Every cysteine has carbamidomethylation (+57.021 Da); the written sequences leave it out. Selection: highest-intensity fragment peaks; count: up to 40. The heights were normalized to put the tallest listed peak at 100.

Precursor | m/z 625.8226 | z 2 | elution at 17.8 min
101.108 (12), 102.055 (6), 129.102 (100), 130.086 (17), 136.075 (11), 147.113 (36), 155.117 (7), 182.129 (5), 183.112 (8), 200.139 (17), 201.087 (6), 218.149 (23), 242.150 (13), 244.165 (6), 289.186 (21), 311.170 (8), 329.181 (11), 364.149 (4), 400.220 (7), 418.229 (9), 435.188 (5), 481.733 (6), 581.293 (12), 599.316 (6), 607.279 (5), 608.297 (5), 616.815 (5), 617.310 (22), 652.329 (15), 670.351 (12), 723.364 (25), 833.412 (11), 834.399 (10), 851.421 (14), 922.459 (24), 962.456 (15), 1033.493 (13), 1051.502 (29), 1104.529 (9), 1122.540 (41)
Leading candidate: KAEAQAAYEAAK
P(correct): 99%
Next best: none
Modifications: none | Error: +0.3 ppm | Intensity explained: 94% | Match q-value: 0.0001 | Neutral mass: 1249.631 Da | Order not fixed by the main ion series: none
Peak identities: 147.113 y1; 218.149 y2; 289.186 y3; 418.229 y4; 581.293 y5; 652.329 y6; 723.364 y7; 851.421 y8; 922.459 y9; 1051.502 y10; 1122.540 y11; 200.139 b2; 329.181 b3; 400.220 b4; 599.316 b6; 670.351 b7; 833.412 b8; 962.456 b9; 481.733 b9^2+; 1033.493 b10; 1104.529 b11; 129.102 y1-H2O; 130.086 y1-NH3; 834.399 y8-NH3; 182.129 b2-H2O; 183.112 b2-NH3; 311.170 b3-H2O; 101.108 a1; 616.815 precursor-H2O^2+; 617.310 precursor-NH3^2+; 201.087 internal AE; 364.149 internal AYE; 435.188 internal AAYE; 102.055 immonium E; 136.075 immonium Y

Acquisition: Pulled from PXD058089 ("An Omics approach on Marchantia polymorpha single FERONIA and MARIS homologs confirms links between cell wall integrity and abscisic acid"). The sample material stems from Marchantia polymorpha. Sample conditions: run type: fraction series; material: thallus with rhizoids; pooled conditions: Tak-1, Tak-2, Mpfer-1, Mpmri-1; extract: strong cation exchange fractionation; fraction: SCX fraction 6. The peptides come from proteins digested with trypsin. Spectra were recorded on Q Exactive Plus using HCD fragmentation.